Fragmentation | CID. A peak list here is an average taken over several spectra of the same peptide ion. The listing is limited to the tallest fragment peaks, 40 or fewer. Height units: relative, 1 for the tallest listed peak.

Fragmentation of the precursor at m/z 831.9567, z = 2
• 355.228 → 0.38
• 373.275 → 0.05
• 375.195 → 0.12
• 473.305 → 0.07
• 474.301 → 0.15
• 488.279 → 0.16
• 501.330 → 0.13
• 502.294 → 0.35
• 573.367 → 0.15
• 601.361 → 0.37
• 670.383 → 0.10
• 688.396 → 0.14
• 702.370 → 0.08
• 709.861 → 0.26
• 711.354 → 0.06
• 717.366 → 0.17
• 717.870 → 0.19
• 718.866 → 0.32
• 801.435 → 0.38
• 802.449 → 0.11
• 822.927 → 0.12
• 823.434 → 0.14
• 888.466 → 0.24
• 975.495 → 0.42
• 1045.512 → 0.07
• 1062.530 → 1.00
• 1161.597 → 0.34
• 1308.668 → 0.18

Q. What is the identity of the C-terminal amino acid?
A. That is lysine (K).

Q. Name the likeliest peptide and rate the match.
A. LLQFVSSSGNEQLLK - high, 99%

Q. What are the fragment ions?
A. 355.23 b3, 373.28 y3, 375.20 int. QFV, 474.30 a4, 488.28 int. LQFV, 501.33 y4, 502.29 b4, 573.37 a5, 601.36 b5, 670.38 b6-H2O, 688.40 b6, 709.86 y13-H2O^2+, 718.87 y13^2+, 801.44 y7, 802.45 y7 isotope, 822.93 prec-H2O^2+, 823.43 prec-NH3^2+, 888.47 y8, 975.50 y9, 1045.51 y10-NH3, 1062.53 y10, 1161.60 y11, 1308.67 y12

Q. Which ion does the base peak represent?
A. The peak at m/z 1062.530 comes from y10, that is, the last 10 residues (SSSGNEQLLK), charge 1+.

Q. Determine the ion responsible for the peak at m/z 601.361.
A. m/z 601.361 is identified as b5, representing the first 5 residues (LLQFV), charge 1+.

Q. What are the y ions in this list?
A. y3, y4, y7, y8, y9, y10, y11, y12 and y13.